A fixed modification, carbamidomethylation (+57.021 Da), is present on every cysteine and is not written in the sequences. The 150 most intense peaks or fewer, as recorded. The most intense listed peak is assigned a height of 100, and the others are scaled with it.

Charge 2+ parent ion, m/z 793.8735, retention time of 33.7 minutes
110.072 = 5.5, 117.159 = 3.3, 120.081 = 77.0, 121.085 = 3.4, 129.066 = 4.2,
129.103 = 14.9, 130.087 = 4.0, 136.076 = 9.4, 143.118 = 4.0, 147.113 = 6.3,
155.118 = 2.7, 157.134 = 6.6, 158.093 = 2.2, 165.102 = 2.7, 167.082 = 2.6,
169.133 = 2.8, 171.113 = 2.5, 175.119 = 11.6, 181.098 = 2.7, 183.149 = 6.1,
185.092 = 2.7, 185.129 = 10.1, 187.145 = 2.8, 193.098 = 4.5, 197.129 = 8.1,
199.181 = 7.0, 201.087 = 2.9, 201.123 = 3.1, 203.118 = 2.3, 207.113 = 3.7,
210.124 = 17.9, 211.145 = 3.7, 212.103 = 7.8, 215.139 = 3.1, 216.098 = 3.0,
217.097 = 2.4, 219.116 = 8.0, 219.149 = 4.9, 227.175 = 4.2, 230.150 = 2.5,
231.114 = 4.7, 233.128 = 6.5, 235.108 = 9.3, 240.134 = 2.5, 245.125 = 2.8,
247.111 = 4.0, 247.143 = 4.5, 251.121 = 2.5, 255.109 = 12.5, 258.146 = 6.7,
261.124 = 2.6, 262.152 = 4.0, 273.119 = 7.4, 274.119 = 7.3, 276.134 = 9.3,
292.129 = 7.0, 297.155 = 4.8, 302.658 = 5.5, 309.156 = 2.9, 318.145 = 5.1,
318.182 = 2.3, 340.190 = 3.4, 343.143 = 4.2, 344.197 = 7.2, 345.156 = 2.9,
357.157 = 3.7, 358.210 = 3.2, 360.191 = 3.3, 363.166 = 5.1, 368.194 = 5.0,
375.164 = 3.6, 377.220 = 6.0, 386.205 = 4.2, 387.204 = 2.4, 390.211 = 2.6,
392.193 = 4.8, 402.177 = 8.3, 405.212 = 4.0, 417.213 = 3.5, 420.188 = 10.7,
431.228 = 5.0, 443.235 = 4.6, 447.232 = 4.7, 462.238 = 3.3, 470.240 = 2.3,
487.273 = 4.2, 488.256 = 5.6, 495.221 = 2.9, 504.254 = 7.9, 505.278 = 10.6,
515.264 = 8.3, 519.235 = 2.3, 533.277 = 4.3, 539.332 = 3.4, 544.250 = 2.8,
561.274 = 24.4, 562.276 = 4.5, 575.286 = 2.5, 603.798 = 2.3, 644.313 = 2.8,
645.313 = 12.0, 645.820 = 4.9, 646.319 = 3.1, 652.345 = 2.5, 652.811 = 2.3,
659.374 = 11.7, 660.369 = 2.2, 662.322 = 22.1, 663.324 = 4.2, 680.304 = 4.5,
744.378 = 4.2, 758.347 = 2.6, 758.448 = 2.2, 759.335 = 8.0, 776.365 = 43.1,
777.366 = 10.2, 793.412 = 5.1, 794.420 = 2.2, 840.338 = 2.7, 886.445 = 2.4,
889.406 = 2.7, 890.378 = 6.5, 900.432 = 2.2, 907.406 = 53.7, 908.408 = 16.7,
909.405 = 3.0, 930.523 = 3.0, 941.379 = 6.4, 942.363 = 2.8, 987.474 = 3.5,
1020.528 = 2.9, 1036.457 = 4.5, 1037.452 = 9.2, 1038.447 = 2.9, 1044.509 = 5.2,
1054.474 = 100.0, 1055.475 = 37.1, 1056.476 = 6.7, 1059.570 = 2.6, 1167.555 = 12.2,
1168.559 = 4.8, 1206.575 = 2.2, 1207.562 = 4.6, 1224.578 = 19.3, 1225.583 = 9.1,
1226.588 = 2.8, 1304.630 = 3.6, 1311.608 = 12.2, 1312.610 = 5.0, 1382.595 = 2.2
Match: GAFSGIFMNTGGGGASR
Match confidence: 0.99
Modifications: none
Calculated mass: 1585.7307 Da
Error: +1.1 ppm
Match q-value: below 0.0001
Protein match: DnaJ homolog subfamily B member 13 (A0A068Y8S0)
Location: 158-174
Organism: Echinococcus multilocularis
Precursor neutral mass: 1585.732 Da
Order not fixed by the main ion series: G1-A2, G14-A15
Fragment annotation:
120.081,imm(F)
121.085,imm(F) isotope
129.066,b2
143.118,internal GI-CO
158.093,y1-NH3
171.113,internal GI
175.119,y1
207.113,internal FS-CO
216.098,internal NT
217.097,internal FS-H2O
235.108,internal FS
240.134,internal SGI-H2O
245.125,y2-NH3
255.109,internal NTG-H2O
258.146,internal SGI
262.152,y2
273.119,internal NTG
274.119,internal FSG-H2O
276.134,b3
292.129,internal FSG
318.182,internal GIF
345.156,b4-H2O
363.166,b4
390.211,y4
392.193,a5
402.177,b5-H2O
405.212,internal FSGI
420.188,b5
447.232,y5
504.254,y6
505.278,a6
515.264,b6-H2O
533.277,b6
544.250,y7-NH3
561.274,y7
562.276,y7 isotope
644.313,y8-H2O
662.322,y8
663.324,y8 isotope
758.347,y9-H2O
759.335,y9-NH3
776.365,y9
777.366,y9 isotope
890.378,y10-NH3
907.406,y10
908.408,y10 isotope
909.405,y10 2nd isotope
1036.457,y11-H2O
1037.452,y11-NH3
1038.447,y11-NH3 isotope
1054.474,y11
1055.475,y11 isotope
1056.476,y11 2nd isotope
1167.555,y12
1168.559,y12 isotope
1206.575,y13-H2O
1207.562,y13-NH3
1224.578,y13
1225.583,y13 isotope
1226.588,y13 2nd isotope
1311.608,y14
1312.610,y14 isotope

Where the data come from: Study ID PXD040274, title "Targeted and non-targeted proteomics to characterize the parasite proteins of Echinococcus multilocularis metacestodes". The material is from Echinococcus multilocularis. Sample details: material: metacestode vesicle tissue; method: nanoLC C18, Q Exactive, data-dependent label-free. The proteins were cleaved with trypsin. Fragmentation: HCD.